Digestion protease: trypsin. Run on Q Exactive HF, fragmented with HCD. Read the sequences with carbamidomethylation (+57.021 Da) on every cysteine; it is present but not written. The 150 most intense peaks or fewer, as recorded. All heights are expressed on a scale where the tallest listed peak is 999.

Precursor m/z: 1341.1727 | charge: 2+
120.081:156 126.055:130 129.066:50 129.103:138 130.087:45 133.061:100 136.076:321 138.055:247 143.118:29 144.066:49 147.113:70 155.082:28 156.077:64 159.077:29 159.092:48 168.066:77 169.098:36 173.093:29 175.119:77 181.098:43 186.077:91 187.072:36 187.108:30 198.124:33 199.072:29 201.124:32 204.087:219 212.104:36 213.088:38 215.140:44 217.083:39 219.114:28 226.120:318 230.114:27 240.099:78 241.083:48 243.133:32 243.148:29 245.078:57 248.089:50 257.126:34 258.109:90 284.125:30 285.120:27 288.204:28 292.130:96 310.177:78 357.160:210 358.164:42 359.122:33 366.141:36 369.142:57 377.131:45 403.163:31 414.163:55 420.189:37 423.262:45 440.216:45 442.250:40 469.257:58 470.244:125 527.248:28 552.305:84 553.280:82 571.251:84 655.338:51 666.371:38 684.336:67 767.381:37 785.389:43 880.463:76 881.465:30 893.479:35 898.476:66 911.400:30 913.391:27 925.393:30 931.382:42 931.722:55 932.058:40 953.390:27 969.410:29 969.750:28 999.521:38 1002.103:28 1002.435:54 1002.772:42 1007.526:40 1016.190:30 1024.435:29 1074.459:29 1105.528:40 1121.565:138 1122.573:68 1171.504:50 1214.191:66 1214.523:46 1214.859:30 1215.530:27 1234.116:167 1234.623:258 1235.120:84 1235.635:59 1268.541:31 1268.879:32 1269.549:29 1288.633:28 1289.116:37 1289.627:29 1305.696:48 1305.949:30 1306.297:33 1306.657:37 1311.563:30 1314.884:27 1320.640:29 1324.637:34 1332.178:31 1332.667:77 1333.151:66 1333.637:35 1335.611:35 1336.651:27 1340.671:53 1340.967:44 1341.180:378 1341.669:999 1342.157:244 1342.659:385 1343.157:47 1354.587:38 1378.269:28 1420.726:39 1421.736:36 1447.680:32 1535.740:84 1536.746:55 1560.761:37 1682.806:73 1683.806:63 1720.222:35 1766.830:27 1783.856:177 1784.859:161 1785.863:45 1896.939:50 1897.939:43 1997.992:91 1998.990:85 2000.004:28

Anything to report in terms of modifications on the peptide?
None to report.

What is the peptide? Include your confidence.
DVPQMITITFDDAINNNNIELYK
Conf.: firm, 99%
Alternatives: -

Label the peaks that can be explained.
147.11 y_1; 310.18 y_2; 423.26 y_3; 552.31 y_4; 893.48 y_7; 1007.53 y_8; 1121.57 y_9; 1305.70 y_11; 1420.73 y_12; 1535.74 y_13; 1682.81 y_14; 1783.86 y_15; 1896.94 y_16; 1997.99 y_17; 1234.12 y_21++; 440.22 b_4; 571.25 b_5; 684.34 b_6; 785.39 b_7; 898.48 b_8; 999.52 b_9; 1447.68 b_13; 1560.76 b_14; 129.10 y_1-H2O; 130.09 y_1-NH3; 1766.83 y_15-NH3; 767.38 b_7-H2O; 880.46 b_8-H2O; 187.11 a_2; 357.16 internal-PQM; 470.24 internal-PQMI; 120.08 Imm-F; 136.08 Imm-Y; 358.16 internal-PQM 13C; 881.47 b_8-H2O 13C; 1122.57 y_9 13C; 1234.62 y_21++ 13C; 1235.12 y_21++ 13C2; 1421.74 y_12 13C; 1536.75 y_13 13C; 1683.81 y_14 13C; 1784.86 y_15 13C; 1785.86 y_15 13C2; 1897.94 y_16 13C; 1998.99 y_17 13C; 2000.00 y_17 13C2

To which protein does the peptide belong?
Chitin deacetylase 1 (CDA1, H9J9M0), residues 195 to 217 (shared; other genes: 1).